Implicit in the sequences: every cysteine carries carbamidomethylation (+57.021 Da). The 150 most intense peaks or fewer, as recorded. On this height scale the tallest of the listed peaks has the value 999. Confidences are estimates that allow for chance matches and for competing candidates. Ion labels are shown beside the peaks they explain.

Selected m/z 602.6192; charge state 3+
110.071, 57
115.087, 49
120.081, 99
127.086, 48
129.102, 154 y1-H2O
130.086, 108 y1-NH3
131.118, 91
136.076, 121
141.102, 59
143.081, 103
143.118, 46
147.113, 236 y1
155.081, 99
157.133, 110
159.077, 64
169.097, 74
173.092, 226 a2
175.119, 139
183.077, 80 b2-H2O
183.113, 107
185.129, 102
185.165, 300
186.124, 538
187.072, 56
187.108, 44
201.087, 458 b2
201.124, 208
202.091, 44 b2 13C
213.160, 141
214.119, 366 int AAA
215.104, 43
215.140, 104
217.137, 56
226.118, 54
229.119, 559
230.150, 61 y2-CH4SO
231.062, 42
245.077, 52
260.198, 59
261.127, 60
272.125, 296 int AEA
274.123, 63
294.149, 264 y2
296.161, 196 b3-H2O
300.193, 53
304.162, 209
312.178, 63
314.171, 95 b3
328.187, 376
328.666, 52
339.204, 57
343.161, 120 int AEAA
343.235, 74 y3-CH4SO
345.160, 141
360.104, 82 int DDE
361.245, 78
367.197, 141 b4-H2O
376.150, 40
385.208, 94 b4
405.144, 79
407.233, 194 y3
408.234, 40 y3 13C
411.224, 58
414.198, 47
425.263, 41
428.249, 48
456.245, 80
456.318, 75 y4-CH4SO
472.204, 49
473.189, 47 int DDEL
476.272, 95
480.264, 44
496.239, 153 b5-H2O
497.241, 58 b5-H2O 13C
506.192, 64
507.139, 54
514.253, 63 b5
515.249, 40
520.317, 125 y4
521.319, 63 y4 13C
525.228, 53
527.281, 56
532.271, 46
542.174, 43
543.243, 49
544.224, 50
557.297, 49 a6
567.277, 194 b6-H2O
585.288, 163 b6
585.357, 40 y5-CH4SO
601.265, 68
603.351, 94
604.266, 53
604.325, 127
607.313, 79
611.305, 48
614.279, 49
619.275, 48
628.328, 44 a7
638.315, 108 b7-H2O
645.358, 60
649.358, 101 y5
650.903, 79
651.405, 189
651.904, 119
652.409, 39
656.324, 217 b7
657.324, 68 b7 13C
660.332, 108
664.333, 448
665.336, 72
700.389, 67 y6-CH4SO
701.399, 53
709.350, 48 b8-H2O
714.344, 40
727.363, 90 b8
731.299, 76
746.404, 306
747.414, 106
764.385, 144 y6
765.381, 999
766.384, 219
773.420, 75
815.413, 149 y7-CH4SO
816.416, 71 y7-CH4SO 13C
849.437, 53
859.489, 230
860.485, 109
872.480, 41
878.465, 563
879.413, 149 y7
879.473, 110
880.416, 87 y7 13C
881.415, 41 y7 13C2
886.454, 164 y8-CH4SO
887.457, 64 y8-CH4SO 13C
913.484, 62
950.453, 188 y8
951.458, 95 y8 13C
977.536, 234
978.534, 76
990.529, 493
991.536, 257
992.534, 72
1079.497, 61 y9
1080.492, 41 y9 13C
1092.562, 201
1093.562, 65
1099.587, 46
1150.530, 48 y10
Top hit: EALAEAAAEADDELLM(+15.99)K (prob. 0.99)
Modified residues: oxidation on M16 | Precursor error: -2.4 ppm | Cleavages seen: 15 of 16 | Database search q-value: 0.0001 | From protein: Elongation factor G (GQ588_08695, A0A857DHC2) | Position in protein: 196-212 | Residues whose order the peaks leave open: E1-A2
Probably co-isolated: LDVLTGMDTLK (2+, m/z 603.33): 229.12 [b2]; 260.20 [y2]; 328.19 [b3]; 361.25 [y3]; 476.27 [y4]; 607.31 [y5]; 664.33 [y6]; 765.38 [y7]; 878.47 [y8]; 977.54 [y9]; 1092.56 [y10]

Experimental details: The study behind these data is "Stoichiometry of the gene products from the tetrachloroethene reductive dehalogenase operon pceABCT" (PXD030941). The sample was sourced from Dehalobacter restrictus. Proteolysis: trypsin. The measurements used Orbitrap Exploris 480 as the mass spectrometer and HCD for fragmentation.